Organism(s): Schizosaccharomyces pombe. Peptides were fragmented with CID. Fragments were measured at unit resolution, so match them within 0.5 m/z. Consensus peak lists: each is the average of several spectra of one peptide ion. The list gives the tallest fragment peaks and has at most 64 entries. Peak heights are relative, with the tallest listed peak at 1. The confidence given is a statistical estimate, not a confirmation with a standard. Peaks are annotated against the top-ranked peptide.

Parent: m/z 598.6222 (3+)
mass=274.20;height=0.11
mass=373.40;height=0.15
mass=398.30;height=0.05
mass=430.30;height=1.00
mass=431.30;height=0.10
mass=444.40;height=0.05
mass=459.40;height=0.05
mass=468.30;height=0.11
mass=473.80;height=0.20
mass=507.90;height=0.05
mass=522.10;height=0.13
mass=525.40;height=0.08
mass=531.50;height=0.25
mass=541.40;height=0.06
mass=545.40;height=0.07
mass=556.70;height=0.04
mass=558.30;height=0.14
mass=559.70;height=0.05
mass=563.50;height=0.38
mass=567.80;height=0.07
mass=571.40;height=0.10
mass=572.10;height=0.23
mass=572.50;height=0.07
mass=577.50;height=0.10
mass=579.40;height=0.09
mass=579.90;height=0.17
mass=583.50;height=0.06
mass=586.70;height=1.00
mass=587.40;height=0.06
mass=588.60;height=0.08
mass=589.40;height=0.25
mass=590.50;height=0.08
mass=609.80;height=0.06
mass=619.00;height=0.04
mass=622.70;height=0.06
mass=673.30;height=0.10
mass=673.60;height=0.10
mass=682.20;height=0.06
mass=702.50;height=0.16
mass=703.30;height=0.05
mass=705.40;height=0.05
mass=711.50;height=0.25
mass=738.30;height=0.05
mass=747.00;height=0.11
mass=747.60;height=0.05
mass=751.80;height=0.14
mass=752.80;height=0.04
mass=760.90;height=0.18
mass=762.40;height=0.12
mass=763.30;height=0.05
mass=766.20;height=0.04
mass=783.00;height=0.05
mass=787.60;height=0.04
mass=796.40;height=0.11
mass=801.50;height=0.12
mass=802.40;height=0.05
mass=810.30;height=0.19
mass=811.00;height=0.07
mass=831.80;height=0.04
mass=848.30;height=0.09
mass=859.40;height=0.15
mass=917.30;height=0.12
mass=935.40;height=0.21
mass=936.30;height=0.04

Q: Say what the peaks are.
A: 274.20 = y2 +VR; 373.40 = y3 +V; 444.40 = y4 +A; 558.30 = y5 +N; 705.40 = y6 +M[Oxidation]; 762.40 = y7 +G; 859.40 = y8 +P; 430.30 = y8^2; 473.80 = y9^2 +S; 531.50 = y10^2 +D; 559.70 = y11^2 +G; 848.30 = b9; 935.40 = b10 +S; 468.30 = b10^2; 545.40 = b12^2 +PG; 711.50 = b15^2 +M[Oxidation]NA; 760.90 = b16^2 +V; 810.30 = b17^2 +V; 579.40 = y12-18^2; 747.00 = y15-18^2; 796.40 = y16-18^2; 609.80 = b13-18^2; 702.50 = b15-18^2; 751.80 = b16-18^2; 801.50 = b17-18^2; 763.30 = y7 M+1; 936.30 = b10 M+1

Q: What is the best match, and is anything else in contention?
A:
* IAVM[Oxidation]TSGGDSPGM[Oxidation]NAVVR - secure, 99%

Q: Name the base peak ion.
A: The ion y8^2 gives the peak at m/z 430.30; it corresponds to the last 8 residues (PGMNAVVR), charge 2+.

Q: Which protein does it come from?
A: ATP-dependent 6-phosphofructokinase (pfk1, O42938), residues 197 to 214.